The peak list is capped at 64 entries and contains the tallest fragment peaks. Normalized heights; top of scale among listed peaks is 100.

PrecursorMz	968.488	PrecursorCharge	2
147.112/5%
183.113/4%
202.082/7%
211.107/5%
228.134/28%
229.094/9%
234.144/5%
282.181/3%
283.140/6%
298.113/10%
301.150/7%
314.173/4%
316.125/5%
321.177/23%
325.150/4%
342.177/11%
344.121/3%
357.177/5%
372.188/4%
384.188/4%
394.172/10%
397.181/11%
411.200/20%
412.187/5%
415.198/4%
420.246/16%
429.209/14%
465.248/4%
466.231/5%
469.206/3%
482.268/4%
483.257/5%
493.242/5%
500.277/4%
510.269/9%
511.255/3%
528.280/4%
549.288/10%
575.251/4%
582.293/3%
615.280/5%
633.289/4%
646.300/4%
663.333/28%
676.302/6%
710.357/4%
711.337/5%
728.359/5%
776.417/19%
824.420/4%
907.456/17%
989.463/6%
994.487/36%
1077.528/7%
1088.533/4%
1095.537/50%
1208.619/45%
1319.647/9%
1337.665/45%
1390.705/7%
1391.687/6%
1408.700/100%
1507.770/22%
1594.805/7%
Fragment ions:
147.112 → y1 +K
234.144 → y2 +S
321.177 → y3 +S
420.246 → y4 +V
549.288 → y5 +E
663.333 → y6 +N
776.417 → y7 +L
907.456 → y8 +M
994.487 → y9 +S
1095.537 → y10 +T
1208.619 → y11 +L
1337.665 → y12 +E
1408.700 → y13 +A
1507.770 → y14 +V
1594.805 → y15 +S
228.134 → b2 +LN
342.177 → b3 +N
429.209 → b4 +S
528.280 → b5 +V
728.359 → b7 +AE
646.300 → y6-NH3
1077.528 → y10-H2O
1319.647 → y12-H2O
211.107 → b2-NH3
325.150 → b3-NH3
411.200 → b4-H2O
412.187 → b4-NH3
510.269 → b5-H2O
511.255 → b5-NH3
582.293 → b6-NH3
711.337 → b7-NH3
824.420 → b8-NH3
202.082 → int. NS
229.094 → int. NN
283.140 → int. NSV-H2O
298.113 → int. NNS-H2O
301.150 → int. NSV
314.173 → int. AEL
316.125 → int. NNS
357.177 → int. LNE
372.188 → int. NSVA
Call: LNNSVAELTSMLNEVSSK
Estimated confidence: 0.99
Explained intensity: 85% | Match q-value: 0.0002 | Protein: Thyroid receptor-interacting protein 11-like isoform X1 (LOC113505488, A0A7E5WV30) | Location: 847-864 | Neutral mass: 1934.961 Da | Residues whose order the peaks leave open: L1-N2

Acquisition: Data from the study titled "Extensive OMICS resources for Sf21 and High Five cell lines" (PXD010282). Species listed for the study: Spodoptera frugiperda and Trichoplusia ni. Sample conditions: strain: High Five; material: cells; extract: tryptic peptides, high pH reversed-phase prefractionated; method: MaxQuant Andromeda peak list, HCD FTMS. The sample was digested using trypsin. Charge deconvolution was applied to those fragments whose charge was readable.